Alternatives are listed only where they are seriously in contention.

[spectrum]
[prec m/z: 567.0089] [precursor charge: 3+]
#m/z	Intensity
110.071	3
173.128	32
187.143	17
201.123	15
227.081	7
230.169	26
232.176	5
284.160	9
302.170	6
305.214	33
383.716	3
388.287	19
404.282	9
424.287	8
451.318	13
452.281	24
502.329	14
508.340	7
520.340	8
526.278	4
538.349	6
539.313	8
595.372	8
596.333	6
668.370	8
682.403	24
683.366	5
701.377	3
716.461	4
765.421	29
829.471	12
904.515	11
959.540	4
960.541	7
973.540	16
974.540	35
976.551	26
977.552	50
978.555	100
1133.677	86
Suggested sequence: TVTISK[TMTpro]PC[Carbamidomethyl]GK[TMTpro]
Estimated confidence: 99%
Mods: a TMTpro tag on K6, carbamidomethylation on C8 and a TMTpro tag on K10 | Molecular formula: C62[13C]14H133N15[15N]4O21S | Mass error: +3.1 ppm | Matched intensity: 22% | Source protein: Pleiotrophin (Ptn, P63090) | Position in protein: 134-143 | Taxon: Rattus norvegicus | Neutral mass: 1698.005 Da | Residues the ladder does not order: T1-V2, I4-K6
Annotated peaks: 173.128 a2, 201.123 b2, 284.160 b3-H2O, 302.170 b3, 305.214 intact tag, 451.318 y1, 508.340 y2, 596.333 b8^2, 668.370 y3, 765.421 y4

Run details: The analysed material came from Rattus norvegicus. Proteins were cut into peptides with trypsin. The measurements were made on Orbitrap Exploris 480. Note that fragments of known charge are reported as if singly charged.